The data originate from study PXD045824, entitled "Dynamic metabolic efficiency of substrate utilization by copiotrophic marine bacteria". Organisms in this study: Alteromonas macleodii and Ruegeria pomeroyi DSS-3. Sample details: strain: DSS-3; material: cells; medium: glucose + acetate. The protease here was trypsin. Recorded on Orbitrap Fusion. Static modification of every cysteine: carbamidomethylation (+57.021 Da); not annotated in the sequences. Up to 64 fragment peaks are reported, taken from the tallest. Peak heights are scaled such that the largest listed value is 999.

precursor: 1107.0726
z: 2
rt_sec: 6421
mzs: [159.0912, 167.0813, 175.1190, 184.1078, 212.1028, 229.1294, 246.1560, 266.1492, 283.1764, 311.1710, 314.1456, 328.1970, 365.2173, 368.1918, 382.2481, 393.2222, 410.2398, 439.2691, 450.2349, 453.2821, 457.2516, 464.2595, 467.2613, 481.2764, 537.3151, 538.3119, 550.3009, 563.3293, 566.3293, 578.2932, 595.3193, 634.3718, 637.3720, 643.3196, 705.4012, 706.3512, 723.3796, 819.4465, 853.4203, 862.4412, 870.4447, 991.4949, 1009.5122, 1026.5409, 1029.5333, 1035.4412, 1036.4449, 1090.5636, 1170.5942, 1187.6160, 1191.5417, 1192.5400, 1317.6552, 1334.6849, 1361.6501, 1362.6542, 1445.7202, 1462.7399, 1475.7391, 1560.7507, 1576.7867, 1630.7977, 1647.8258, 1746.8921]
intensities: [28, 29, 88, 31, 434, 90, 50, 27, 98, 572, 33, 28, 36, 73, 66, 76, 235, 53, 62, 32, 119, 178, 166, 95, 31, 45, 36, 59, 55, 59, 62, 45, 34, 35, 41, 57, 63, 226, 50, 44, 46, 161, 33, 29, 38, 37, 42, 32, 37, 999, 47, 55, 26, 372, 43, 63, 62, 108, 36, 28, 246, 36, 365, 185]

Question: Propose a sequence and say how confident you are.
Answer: GVPNVVANQFPVGDNAAVAFAR, probability 99%

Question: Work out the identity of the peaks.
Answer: y1 = 175.1190, int. PN-CO = 184.1078, int. PN = 212.1028, y2-NH3 = 229.1294, y2 = 246.1560, int. VPN = 311.1710, int. ANQ = 314.1456, b4 = 368.1918, y3 = 393.2222, int. VPNV = 410.2398, a5 = 439.2691, b5-NH3 = 450.2349, y4 = 464.2595, b5 = 467.2613, int. PNVVA = 481.2764, y5 = 563.3293, b6 = 566.3293, int. PNVVAN = 595.3193, y6 = 634.3718, b7 = 637.3720, y7 = 705.4012, y8 = 819.4465, b9-NH3 = 862.4412, y10 = 991.4949, b10-NH3 = 1009.5122, b10 = 1026.5409, y11 = 1090.5636, y12-NH3 = 1170.5942, y12 = 1187.6160, y13-NH3 = 1317.6552, y13 = 1334.6849, y14-NH3 = 1445.7202, y14 = 1462.7399, y15 = 1576.7867, y16-NH3 = 1630.7977, y16 = 1647.8258, y17 = 1746.8921

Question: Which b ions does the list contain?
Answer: b4, b5, b6, b7 and b10.